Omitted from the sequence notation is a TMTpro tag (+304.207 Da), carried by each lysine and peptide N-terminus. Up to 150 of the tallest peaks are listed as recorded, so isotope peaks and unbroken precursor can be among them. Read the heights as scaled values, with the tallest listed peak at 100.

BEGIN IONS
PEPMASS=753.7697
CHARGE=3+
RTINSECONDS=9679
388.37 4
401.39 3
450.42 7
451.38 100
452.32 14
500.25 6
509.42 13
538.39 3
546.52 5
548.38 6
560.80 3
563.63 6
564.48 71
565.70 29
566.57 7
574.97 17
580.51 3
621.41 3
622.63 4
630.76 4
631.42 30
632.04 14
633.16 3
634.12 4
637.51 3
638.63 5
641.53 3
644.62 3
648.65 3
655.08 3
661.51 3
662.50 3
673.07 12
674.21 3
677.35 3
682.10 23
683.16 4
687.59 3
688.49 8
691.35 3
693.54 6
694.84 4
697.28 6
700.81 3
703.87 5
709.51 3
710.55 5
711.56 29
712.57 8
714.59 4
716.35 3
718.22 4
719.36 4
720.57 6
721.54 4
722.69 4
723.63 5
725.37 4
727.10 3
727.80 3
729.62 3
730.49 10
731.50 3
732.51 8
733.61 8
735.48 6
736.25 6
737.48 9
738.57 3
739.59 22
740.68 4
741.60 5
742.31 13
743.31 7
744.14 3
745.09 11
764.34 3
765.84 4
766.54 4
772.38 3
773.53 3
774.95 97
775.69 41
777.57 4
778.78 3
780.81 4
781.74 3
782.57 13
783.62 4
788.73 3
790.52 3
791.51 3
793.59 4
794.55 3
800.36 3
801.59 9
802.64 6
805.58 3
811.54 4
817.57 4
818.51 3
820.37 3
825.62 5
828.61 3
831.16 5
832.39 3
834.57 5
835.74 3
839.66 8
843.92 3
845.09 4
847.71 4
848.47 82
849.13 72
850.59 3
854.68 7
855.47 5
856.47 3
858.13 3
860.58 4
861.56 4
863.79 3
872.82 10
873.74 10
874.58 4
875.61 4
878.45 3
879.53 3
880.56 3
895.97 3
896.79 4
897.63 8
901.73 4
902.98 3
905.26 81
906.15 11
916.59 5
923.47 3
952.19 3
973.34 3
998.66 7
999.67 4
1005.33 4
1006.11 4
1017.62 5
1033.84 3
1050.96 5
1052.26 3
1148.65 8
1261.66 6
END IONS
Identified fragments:
  451.38 y1
  452.32 y1 13C
  509.42 b7²⁺
  564.48 y2
  574.97 b8²⁺
  631.42 b9²⁺
  682.10 b10²⁺
  688.49 b4
  711.56 y3
  712.57 y3 13C
  739.59 b11²⁺
  774.95 b12²⁺
  782.57 y4
  801.59 b5
  839.66 b13-H2O²⁺
  848.47 b13²⁺
  897.63 y5
  905.26 b14²⁺
  916.59 b6
  998.66 y6
  1017.62 b7
  1148.65 b8
Best hit: VGNIIDTMITDAFLK
Chance of being right: 0.99
Modifications: only the fixed ones
Calculated mass: 2258.2841 Da
Precursor mass error: +1.4 ppm
Intensity explained: 48%
Cleavages seen: 11 of 14
From protein: Deoxynucleoside triphosphate triphosphohydrolase SAMHD1 (SAMHD1, Q9Y3Z3)
Protein positions: 378-392
Species: Homo sapiens
Precursor neutral mass: 2258.287 Da

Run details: Source organism: Homo sapiens. Sample conditions: strain: HEK293T; material: cultured cells; extract: AHA-labelled newly synthesized proteins, streptavidin enrichment. The digesting enzyme was trypsin. Fragmentation was carried out by CID, with Orbitrap Fusion Lumos as the instrument. Low-resolution MS/MS; allow 0.5 m/z on fragment masses.